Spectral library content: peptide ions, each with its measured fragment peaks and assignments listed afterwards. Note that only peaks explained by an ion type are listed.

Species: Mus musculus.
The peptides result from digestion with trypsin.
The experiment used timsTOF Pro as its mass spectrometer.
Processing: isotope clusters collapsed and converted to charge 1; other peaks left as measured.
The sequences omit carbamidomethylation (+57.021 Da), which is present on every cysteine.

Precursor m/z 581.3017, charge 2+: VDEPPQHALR
1) 818.459|100 [y7]
2) 1161.597|48 [p]
3) 721.408|46 [y6]
4) 929.491|16 [y8-H2O]
5) 496.293|13 [y4]
6) 1062.534|11 [y9]
7) 947.502|10 [y8]
8) 607.327|6 [y5-NH3]
9) 344.140|5 [b3]
10) 215.100|3 [b2]
11) 342.125|3 [int(DEP)]
12) 803.371|3 [b7]
13) 801.430|3 [y7-NH3]
14) 531.767|3 [y9^2]
15) 786.342|2 [b7-NH3]
16) 434.212|2 [int(PQHA)]
17) 227.100|2 [int(EP)]
18) 323.171|2 [int(PPQ)]
19) 439.182|1 [int(DEPP)]
20) 352.702|1 [y6-NH3^2]
21) 452.213|1 [int(EPPQ)]
22) 704.372|1 [y6-NH3]
Est. probability: 99%

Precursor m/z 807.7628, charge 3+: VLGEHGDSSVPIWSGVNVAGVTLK
1) 981.464|100 [b10]
2) 1440.819|66 [y14]
3) 1044.606|59 [y11]
4) 801.481|59 [y8]
5) 957.575|54 [y10]
6) 963.450|40 [b10-H2O]
7) 1230.681|26 [y12]
8) 882.396|25 [b9]
9) 1191.594|24 [b12]
10) 1377.684|24 [b13]
11) 588.370|24 [y6]
12) 1078.513|21 [b11]
13) 900.551|16 [y9]
14) 864.388|14 [b9-H2O]
15) 1833.911|12 [b18]
16) 517.334|11 [y5]
17) 1503.732|9 [b15-H2O]
18) 795.365|7 [b8]
19) 1521.728|7 [b15]
20) 361.240|6 [y3]
21) 1816.906|4 [b18-NH3]
22) 1027.578|4 [y11-NH3]
23) 770.445|4 [y15^2]
24) 587.298|3 [b12-H2O^2]
25) 1446.711|3 [b14-H2O]
26) 712.408|3 [y14-NH3^2]
27) 732.864|3 [b14^2]
28) 491.230|2 [b10^2]
Est. probability: 99%

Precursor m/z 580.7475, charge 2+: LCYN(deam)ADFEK
1) 887.377|100 [y7]
2) 1047.404|69 [y8]
3) 724.316|59 [y6]
4) 609.285|42 [y5]
5) 738.275|12 [b6]
6) 246.123|9 [a2]
7) 423.221|6 [y3]
Est. probability: 99%